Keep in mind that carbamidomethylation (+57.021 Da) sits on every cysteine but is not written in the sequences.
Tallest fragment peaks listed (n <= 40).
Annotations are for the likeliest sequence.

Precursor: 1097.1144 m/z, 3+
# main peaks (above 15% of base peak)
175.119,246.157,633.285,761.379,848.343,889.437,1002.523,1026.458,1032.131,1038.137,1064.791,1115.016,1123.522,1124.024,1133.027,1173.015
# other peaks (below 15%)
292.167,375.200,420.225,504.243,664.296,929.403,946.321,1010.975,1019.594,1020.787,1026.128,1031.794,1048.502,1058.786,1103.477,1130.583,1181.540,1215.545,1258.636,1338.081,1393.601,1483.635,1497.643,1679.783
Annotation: y1 at 175.119, y2 at 246.157, b2 at 292.167, y3 at 375.200, b3 at 420.225, y4 at 504.243, y5 at 633.285, b5 at 664.296, y6 at 761.379, b7-H3PO4 at 848.343, y7 at 889.437, b7 at 946.321, y8 at 1002.523, y18-H3PO4^2 at 1123.522, y18-H3PO4^2 13C at 1124.024, y9 at 1130.583, y10 at 1258.636, y13 at 1679.783
Possible identities:
#1 KYQEDS[Phospho]DPERS[Phospho]DYEEQQLQKEEEAR (prob. 99%)
Formula: C129H199N37O60P2; Monoisotopic mass: 3288.3133 Da; Precursor error: +2.4 ppm; Share of listed intensity explained: 45%; Order taken from the database: K1-Y2, E4-D5, S6-D7, P8-D12, Y13-E15

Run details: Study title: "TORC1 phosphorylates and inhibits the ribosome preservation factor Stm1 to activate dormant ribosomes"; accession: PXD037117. The study's record names Saccharomyces cerevisiae and Homo sapiens. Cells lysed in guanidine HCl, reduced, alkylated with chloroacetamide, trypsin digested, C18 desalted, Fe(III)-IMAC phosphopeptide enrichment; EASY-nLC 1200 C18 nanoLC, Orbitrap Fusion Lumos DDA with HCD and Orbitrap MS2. Sample conditions: extract: phosphopeptides (Fe(III)-IMAC enrichment). Data acquired on Orbitrap Fusion Lumos.